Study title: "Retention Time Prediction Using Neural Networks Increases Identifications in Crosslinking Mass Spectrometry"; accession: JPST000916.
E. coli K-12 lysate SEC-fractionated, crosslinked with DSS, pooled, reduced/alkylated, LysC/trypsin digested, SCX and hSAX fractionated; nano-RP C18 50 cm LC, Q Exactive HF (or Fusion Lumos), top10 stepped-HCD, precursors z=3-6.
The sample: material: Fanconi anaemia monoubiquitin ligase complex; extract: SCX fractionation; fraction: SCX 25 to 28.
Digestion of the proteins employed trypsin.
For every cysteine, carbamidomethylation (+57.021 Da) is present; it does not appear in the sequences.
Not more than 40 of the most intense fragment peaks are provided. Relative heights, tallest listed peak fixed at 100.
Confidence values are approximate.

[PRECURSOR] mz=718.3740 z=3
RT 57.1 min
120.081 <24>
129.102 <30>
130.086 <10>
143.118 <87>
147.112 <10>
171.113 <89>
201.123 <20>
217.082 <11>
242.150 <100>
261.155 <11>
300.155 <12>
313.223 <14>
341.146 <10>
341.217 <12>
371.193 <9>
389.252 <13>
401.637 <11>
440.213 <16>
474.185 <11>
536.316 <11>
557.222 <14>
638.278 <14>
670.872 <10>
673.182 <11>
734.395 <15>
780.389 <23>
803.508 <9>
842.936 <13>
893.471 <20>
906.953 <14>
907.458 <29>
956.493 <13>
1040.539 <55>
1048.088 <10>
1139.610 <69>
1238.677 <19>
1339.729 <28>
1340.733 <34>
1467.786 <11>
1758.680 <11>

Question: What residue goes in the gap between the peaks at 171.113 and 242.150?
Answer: The gap is 71.037, which matches alanine (A), residue mass 71.037.

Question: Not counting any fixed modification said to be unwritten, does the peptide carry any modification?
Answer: No, there is none to report.

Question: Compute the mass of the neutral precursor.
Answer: It comes to 2152.100 Da, via (m/z − 1.00728) × 3.

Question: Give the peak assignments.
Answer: y1 +K at 147.112 | y2 +N at 261.155 | y3 +K at 389.252 | y4 +F at 536.316 | y6 +DE at 780.389 | y7 +L at 893.471 | y8 +F at 1040.539 | y9 +V at 1139.610 | y10 +V at 1238.677 | y11 +T at 1339.729 | y13 +GA at 1467.786 | y13^2 at 734.395 | y16^2 +ESE at 906.953 | y17^2 +V at 956.493 | b2 +GL at 171.113 | b3 +A at 242.150 | b4 +V at 341.217 | y1-H2O at 129.102 | y1-NH3 at 130.086 | a2 at 143.118 | a4 at 313.223 | TV internal at 201.123 | ES internal at 217.082 | AVE internal at 300.155 | immonium F at 120.081 | y16^2 13C at 907.458 | y11 13C at 1340.733

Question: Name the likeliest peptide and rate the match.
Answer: GLAVESEGATVVFLDEFKNK (very strong)

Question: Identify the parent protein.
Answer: Arginine--tRNA ligase (argS, Q8XCH2), residues 276 to 295.

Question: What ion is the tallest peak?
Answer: m/z 242.150, ion b3, the first 3 residues (GLA), charge 1+.